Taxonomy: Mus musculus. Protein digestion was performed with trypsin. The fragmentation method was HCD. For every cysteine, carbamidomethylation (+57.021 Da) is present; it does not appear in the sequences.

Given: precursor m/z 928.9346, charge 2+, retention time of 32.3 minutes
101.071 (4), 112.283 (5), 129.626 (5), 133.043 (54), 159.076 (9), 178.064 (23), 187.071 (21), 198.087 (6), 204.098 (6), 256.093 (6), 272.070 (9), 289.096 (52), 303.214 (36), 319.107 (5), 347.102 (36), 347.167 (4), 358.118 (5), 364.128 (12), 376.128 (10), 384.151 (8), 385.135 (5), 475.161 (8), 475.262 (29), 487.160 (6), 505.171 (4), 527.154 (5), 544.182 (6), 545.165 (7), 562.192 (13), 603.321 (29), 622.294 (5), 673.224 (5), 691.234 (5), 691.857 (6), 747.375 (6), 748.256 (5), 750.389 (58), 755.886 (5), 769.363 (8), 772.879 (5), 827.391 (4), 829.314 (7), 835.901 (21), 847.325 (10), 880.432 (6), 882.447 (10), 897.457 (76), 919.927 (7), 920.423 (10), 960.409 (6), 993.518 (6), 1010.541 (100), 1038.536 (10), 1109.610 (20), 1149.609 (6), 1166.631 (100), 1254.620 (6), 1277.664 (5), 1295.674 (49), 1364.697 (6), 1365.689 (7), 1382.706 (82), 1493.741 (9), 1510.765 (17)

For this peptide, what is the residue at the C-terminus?
Lysine, i.e. K.

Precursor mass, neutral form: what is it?
Taking the proton mass 1.00728 off the m/z and then multiplying by 2 gives 1855.855 Da.

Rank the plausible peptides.
GECQSEGVLFFQGN(deam)RK
Assignment confidence: 99%

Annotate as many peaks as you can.
m/z 303.214: y2
m/z 475.262: y4
m/z 603.321: y5
m/z 750.389: y6
m/z 897.457: y7
m/z 1010.541: y8
m/z 1109.610: y9
m/z 1166.631: y10
m/z 1295.674: y11
m/z 1382.706: y12
m/z 691.857: y12^2
m/z 1510.765: y13
m/z 755.886: y13^2
m/z 835.901: y14^2
m/z 187.071: b2
m/z 347.102: b3
m/z 475.161: b4
m/z 562.192: b5
m/z 691.234: b6
m/z 748.256: b7
m/z 847.325: b8
m/z 960.409: b9
m/z 880.432: y7-17
m/z 993.518: y8-17
m/z 1149.609: y10-17
m/z 1277.664: y11-18
m/z 1364.697: y12-18
m/z 1365.689: y12-17
m/z 1493.741: y13-17
m/z 747.375: y13-17^2
m/z 827.391: y14-17^2
m/z 544.182: b5-18
m/z 545.165: b5-17
m/z 673.224: b6-18
m/z 829.314: b8-18
m/z 159.076: a2
m/z 319.107: a3
m/z 919.927: prec-18^2
m/z 920.423: prec-17^2
m/z 289.096: int. CQ
m/z 358.118: int. CQS-18
m/z 376.128: int. CQS
m/z 505.171: int. ECQS
m/z 101.071: Q immonium
m/z 133.043: C(cam) immonium

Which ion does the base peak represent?
Identity of m/z 1010.541: y8 - the last 8 residues (LFFQGNRK), charge 1+.

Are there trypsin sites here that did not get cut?
Missed cleavages: 1; C-terminal to R15.

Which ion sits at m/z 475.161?
m/z 475.161 is labelled b4, which refers to the first 4 residues (GECQ), charge 1+.

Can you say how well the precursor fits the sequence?
The deviation from the calculated m/z of 928.9334 is +1.3 ppm.